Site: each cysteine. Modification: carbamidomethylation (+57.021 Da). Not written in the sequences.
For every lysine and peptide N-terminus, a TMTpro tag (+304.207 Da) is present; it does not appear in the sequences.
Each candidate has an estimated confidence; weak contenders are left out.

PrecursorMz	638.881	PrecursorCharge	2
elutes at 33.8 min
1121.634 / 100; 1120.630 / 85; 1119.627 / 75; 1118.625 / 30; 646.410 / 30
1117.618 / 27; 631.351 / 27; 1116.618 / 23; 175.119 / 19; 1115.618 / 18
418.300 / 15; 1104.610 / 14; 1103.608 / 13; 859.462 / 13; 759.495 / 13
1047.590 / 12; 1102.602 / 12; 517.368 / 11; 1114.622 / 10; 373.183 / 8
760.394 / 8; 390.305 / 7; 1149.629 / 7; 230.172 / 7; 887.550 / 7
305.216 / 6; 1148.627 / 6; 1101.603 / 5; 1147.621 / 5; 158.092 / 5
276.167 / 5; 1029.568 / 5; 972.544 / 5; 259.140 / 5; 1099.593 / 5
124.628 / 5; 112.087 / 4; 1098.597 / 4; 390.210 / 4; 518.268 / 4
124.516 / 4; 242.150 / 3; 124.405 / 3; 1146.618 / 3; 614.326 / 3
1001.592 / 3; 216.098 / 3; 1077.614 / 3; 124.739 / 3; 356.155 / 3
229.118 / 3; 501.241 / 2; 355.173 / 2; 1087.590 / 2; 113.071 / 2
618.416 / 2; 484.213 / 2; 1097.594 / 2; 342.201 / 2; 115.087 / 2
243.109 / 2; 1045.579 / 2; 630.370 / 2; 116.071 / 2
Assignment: LVELQNTR
Reliability: 99%
Source protein: Threonine--tRNA ligase, mitochondrial (TARS2, Q9BW92)
Taxon: Homo sapiens
Measured neutral mass: 1275.747 Da
Labelled peaks: 112.087: imm(R-NH3) | 158.092: y1-NH3 | 175.119: y1 | 259.140: y2-NH3 | 276.167: y2 | 305.216: cleaved tag | 342.201: VEL internal | 373.183: y3-NH3 | 390.210: y3 | 390.305: a1 | 418.300: b1 | 501.241: y4-NH3 | 517.368: b2 | 518.268: y4 | 614.326: y5-NH3 | 618.416: a3 | 630.370: p-NH3++ | 631.351: y5 | 646.410: b3 | 759.495: b4 | 760.394: y6 | 859.462: y7 | 887.550: b5 | 1001.592: b6

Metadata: Organism: Homo sapiens. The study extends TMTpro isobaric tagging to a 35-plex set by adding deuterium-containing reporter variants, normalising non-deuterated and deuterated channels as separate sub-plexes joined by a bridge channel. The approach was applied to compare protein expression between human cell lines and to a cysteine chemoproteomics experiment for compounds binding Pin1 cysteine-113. Sample conditions: material: cells. Proteins were proteolysed with trypsin. Fragmentation by HCD.